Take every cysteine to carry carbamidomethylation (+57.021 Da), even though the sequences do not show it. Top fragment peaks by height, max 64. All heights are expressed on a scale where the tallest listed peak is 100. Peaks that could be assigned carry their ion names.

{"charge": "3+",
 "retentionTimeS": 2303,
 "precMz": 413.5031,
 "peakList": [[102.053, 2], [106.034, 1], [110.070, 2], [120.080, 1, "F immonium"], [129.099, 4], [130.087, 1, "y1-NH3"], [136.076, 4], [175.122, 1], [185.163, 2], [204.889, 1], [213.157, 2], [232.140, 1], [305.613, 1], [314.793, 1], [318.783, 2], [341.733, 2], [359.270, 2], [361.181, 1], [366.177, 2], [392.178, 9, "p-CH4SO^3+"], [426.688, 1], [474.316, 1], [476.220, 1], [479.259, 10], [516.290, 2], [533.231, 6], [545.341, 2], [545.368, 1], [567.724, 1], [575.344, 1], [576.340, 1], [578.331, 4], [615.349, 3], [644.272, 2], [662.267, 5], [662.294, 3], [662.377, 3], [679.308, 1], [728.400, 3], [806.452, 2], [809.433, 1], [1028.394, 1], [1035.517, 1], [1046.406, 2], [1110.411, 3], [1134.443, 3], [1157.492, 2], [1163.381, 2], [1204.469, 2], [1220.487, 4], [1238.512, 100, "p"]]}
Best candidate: NQSLEFSTM(ox)K + a potassium ion in place of a proton (+37.956 Da) (site open)
ID confidence: 40%
Measured neutral mass: 1237.487 Da

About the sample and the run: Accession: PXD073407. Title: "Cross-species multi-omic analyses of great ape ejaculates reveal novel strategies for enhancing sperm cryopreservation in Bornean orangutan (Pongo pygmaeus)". Species listed for the study: Pan troglodytes and Pongo pygmaeus. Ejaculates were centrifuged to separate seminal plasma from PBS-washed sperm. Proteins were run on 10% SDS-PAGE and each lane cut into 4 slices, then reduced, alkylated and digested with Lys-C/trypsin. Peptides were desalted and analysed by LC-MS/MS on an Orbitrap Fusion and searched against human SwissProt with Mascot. Experimental condition: material: sperm cells. Peptides were generated by digestion with trypsin. Run on Orbitrap Fusion.